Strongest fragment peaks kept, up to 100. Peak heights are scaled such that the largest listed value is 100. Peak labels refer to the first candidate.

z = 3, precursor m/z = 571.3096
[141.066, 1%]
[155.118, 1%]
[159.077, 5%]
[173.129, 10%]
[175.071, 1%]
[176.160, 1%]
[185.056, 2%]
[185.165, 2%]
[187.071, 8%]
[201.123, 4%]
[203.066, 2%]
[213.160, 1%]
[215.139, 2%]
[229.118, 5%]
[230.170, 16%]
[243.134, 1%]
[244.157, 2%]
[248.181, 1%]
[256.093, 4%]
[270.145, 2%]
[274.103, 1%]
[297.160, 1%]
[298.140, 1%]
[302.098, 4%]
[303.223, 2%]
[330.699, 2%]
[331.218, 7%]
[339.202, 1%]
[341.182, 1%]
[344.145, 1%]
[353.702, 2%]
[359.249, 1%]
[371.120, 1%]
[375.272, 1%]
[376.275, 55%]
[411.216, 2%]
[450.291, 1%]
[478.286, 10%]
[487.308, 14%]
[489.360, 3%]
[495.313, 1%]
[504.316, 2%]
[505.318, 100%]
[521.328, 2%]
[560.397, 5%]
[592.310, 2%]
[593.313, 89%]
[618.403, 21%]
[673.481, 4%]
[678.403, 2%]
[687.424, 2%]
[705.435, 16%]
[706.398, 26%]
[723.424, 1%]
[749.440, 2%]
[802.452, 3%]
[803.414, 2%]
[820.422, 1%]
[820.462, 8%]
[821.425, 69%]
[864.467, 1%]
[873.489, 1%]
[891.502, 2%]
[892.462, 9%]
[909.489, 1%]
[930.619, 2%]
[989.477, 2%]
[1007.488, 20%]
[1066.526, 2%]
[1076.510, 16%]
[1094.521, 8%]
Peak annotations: 505.318 [y2], 593.313 [b3], 821.425 [b5], 376.275 [y1], 706.398 [b4], 618.403 [y3], 1007.488 [b7], 1076.510 [b8-H2O], 230.170 [tag ion], 705.435 [y4], 487.308 [y2-H2O], 173.129 [internal SL-CO], 478.286 [b2], 892.462 [b6], 187.071 [internal DA], 820.462 [y5], 1094.521 [b8], 331.218 [b1], 159.077 [internal DA-CO], 229.118 [internal DI], 256.093 [internal ADS-H2O], 201.123 [internal SL], 302.098 [internal DAD], 802.452 [y5-H2O], 203.066 [internal DS], 244.157 [y2-H2O^2+], 1066.526 [a8], 678.403 [a4], 989.477 [b7-H2O], 215.139 [internal LE-CO], 687.424 [y4-H2O], 803.414 [b5-H2O], 303.223 [a1], 891.502 [y6], 185.056 [internal DS-H2O], 450.291 [a2], 274.103 [internal ADS], 175.071 [internal DS-CO], 864.467 [a6], 344.145 [internal DID], 243.134 [internal LE], 359.249 [y1-NH3], 873.489 [y6-H2O]
Interpretation: (+229.16)-TFDIDADSLEK(+229.16) (99%)
Mods: a TMT 6/10/11-plex tag on the N-terminus and a TMT 6/10/11-plex tag on K11; Calculated monoisotopic mass: 1710.9082 Da; Backbone bonds with an ion: 10 of 10; Precursor neutral mass: 1710.907 Da

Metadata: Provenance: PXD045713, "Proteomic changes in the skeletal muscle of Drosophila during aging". Source species: Drosophila melanogaster. Proteins were subjected to digestion with trypsin. Spectra from Orbitrap Fusion, fragmentation method HCD.